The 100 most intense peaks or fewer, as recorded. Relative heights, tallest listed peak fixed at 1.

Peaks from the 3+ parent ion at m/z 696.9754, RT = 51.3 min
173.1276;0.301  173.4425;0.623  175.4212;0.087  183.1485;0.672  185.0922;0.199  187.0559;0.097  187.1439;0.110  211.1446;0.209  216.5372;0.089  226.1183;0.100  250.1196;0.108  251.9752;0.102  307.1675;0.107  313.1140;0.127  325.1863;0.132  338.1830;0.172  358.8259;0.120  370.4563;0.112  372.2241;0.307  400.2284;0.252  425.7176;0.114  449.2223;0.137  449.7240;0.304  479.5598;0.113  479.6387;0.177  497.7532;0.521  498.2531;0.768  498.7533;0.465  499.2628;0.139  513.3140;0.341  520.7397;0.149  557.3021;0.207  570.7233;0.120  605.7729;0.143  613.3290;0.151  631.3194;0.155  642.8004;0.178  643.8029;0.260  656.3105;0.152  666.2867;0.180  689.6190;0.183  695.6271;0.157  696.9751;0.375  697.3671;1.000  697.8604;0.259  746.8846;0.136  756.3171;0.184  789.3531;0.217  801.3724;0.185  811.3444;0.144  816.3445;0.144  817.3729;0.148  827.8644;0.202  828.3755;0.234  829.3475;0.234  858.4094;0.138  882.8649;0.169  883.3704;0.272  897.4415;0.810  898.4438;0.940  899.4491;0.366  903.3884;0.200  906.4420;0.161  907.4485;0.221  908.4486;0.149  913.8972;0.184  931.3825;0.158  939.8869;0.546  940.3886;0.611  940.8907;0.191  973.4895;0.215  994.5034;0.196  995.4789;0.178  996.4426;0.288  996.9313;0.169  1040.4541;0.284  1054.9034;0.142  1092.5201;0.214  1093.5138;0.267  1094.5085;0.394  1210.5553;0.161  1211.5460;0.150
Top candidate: PINYC(+58.01)ETGLHNC(+58.01)DIPQR
Posterior probability: 0.99
Next best: none close
Elemental formula: C87H133N25O31S2
Error: +0.1 ppm
Share of listed intensity explained: 27%
Source protein: Nidogen-1 (NID1, P14543)
Residues: 758-774
Measured neutral mass: 2087.904 Da
Stretches of unproven order: Y4-E6, G8-L9, C12-D13, P15-R17
Matched peaks: 183.1485 a2, 940.3886 y15^2 M+1, 939.8869 y15^2, 696.9751 precursor^3, 513.3140 y4, 996.4426 y16^2, 1040.4541 y8, 883.3704 y14^2 M+1, 400.2284 y3, 789.3531 y6, 211.1446 b2, 903.3884 y7, 940.8907 y15^2 M+2, 882.8649 y14^2, 1210.5553 y10, 931.3825 y15-NH3^2, 656.3105 y11^2, 520.7397 y8^2, 605.7729 y10^2, 325.1863 b3

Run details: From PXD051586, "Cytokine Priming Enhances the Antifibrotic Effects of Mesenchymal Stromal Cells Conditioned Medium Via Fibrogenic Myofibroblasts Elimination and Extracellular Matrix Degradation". The sample under study is from Homo sapiens. The study tests whether conditioned medium from human adipose-derived mesenchymal stromal cells promotes fibrosis resolution in vitro, and whether cytokine priming of the cells enhances this effect. The secreted proteome of resting and cytokine-primed stromal cell conditioned medium from four donors was profiled by label-free LC-MS/MS. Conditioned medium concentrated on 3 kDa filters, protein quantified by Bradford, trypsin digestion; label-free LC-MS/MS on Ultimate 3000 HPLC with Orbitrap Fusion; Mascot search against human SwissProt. Sample conditions: strain: adipose-derived mesenchymal stromal cells; material: conditioned medium; treatment: none (resting); extract: proteins retained on 3 kDa filter. Peptides were generated by digestion with trypsin. Acquisition instrument: Orbitrap Fusion.